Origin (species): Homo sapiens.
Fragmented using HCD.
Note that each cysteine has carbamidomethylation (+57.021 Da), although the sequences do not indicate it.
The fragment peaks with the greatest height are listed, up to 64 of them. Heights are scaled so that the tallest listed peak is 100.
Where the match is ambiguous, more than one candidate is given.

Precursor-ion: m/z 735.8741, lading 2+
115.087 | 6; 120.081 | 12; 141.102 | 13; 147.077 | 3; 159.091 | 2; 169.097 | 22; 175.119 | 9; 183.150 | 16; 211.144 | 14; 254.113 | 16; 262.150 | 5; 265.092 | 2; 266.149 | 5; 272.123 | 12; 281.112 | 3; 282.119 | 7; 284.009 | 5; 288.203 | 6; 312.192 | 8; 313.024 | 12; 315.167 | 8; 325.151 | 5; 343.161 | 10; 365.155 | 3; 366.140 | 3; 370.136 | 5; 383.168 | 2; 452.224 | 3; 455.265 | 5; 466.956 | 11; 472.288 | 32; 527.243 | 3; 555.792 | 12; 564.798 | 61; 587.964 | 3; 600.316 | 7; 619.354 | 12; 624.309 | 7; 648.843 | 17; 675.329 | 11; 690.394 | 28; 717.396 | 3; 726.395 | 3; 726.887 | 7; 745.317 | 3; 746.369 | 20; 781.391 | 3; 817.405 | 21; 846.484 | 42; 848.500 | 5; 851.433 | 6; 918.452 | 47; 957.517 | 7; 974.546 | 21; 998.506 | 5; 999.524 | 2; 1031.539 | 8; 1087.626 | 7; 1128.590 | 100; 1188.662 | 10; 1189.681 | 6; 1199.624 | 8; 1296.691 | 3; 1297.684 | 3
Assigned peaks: 141.102 = internal PA-CO | 147.077 = a2 | 169.097 = internal PA | 175.119 = y1 | 183.150 = internal PL-CO | 211.144 = internal PL | 254.113 = b3-H2O | 266.149 = internal PAP | 272.123 = b3 | 288.203 = y2 | 312.192 = internal PLT | 315.167 = a4 | 325.151 = b4-H2O | 343.161 = b4 | 555.792 = y10-H2O++ | 564.798 = y10++ | 600.316 = y11++ | 648.843 = y12++ | 675.329 = y5 | 746.369 = y6 | 817.405 = y7 | 918.452 = y8 | 1031.539 = y9 | 1128.590 = y10 | 1199.624 = y11 | 1296.691 = y12 | 1297.684 = y12 iso1
Rank 1: SSPAPLTAAEEELR (prob. 99%)
Mods: none
Elemental formula: C62H103N17O24
Calculated monoisotopic mass: 1469.7362 Da
Precursor error: -1.7 ppm
Protein: Twinfilin-1 (TWF1, Q12792)
Precursor neutral mass: 1469.734 Da